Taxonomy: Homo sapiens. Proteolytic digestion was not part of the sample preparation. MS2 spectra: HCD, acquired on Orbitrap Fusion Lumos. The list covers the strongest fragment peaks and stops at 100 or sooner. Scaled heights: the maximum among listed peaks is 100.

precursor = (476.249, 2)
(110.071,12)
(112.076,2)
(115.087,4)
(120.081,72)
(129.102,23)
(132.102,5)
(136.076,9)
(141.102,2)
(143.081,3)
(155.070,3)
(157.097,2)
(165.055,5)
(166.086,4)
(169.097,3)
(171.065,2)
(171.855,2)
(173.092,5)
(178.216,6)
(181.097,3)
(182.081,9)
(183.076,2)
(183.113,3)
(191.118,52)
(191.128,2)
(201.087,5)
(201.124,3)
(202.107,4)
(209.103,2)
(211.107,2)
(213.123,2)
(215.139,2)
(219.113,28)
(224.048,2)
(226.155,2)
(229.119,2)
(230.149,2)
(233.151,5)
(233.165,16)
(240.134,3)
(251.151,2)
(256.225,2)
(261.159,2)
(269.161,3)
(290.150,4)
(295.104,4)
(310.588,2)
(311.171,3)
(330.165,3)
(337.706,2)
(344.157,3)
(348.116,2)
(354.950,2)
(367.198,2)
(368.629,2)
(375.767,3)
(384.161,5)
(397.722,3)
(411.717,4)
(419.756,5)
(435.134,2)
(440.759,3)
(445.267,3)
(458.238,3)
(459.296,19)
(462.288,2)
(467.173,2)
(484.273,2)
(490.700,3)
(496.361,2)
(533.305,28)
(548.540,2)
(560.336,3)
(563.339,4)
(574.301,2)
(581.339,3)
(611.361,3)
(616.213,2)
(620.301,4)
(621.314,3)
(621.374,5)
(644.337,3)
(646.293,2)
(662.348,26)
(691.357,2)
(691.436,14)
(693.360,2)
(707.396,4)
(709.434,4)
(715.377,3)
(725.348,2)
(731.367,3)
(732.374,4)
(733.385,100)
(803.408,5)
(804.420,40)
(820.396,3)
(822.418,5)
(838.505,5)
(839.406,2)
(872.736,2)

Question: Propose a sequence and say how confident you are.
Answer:
- FAAEGRSTL (high)

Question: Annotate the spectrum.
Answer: 115.087 [internal AA-CO] | 120.081 [immonium F] | 132.102 [y1] | 143.081 [internal AA] | 173.092 [internal AE-CO] | 183.076 [internal AE-H2O] | 191.118 [a2] | 201.087 [internal AE] | 215.139 [y2-H2O] | 219.113 [b2] | 233.151 [y2] | 290.150 [b3] | 367.198 [y7 2+] | 533.305 [y5] | 644.337 [y6-H2O] | 662.348 [y6] | 715.377 [y7-H2O] | 733.385 [y7] | 804.420 [y8] | 820.396 [b8]

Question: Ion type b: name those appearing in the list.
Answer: b2, b3 and b8.